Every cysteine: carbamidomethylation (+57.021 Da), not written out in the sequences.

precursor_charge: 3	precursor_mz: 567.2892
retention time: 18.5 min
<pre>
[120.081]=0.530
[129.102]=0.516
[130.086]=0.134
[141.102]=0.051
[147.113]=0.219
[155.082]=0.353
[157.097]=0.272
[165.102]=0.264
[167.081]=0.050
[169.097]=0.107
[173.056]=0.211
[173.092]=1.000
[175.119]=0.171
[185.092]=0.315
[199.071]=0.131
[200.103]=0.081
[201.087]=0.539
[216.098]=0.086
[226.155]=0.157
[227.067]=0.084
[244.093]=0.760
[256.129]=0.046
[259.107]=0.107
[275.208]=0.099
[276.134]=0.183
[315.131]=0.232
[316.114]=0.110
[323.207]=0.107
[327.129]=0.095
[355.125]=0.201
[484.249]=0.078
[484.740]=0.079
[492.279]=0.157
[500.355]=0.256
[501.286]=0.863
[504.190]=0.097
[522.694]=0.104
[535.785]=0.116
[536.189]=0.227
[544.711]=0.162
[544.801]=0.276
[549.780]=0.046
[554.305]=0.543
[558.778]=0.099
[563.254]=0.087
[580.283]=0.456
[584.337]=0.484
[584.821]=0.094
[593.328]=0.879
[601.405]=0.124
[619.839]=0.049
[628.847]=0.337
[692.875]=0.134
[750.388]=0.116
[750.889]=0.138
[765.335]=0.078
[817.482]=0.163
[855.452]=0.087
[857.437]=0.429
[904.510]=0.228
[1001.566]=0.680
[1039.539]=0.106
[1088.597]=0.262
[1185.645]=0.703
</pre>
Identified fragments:
  147.113 y1
  275.208 y2
  500.355 y4
  601.405 y5
  817.482 y7
  904.510 y8
  1001.566 y9
  501.286 y9(2+)
  1088.597 y10
  544.801 y10(2+)
  1185.645 y11
  593.328 y11(2+)
  628.847 y12(2+)
  692.875 y14(2+)
  750.388 y15(2+)
  201.087 b2
  316.114 b3
  129.102 y1-H2O
  130.086 y1-NH3
  492.279 y9-H2O(2+)
  584.821 y11-NH3(2+)
  619.839 y12-H2O(2+)
  355.125 b4-H2O
  173.092 a2
  141.102 int AP-CO
  157.097 int PS-CO
  167.081 int PS-H2O
  169.097 int AP
  173.056 int DG
  185.092 int PS
  200.103 int GAA
  226.155 int PK
  244.093 int DGA
  256.129 int APS
  315.131 int DGAA
  750.889 y15(2+) M+1
Suggested sequence: AEDGAAPSPSSETPKKK (firm)
Calculated monoisotopic mass: 1698.8424 Da; Precursor mass error: +2.0 ppm; Matched intensity: 66%; Bonds covered: 12 of 16; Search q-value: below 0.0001; From protein: Myristoylated alanine-rich C-kinase substrate (Marcks, P26645); Protein's organism: Mus musculus; Order not fixed by the main ion series: A1-E2, G4-A5, S11-E12, P14-K15

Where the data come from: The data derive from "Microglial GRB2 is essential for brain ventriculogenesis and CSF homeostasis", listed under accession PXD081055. The origin of the sample is Mus musculus. The sample: material: whole brain; genotype: microglia-specific Grb2 knockout (Cx3cr1-Cre Grb2 fl/fl); health: hydrocephalus. Proteolytic enzyme: trypsin. Instrument = Q Exactive Plus; fragmentation = HCD.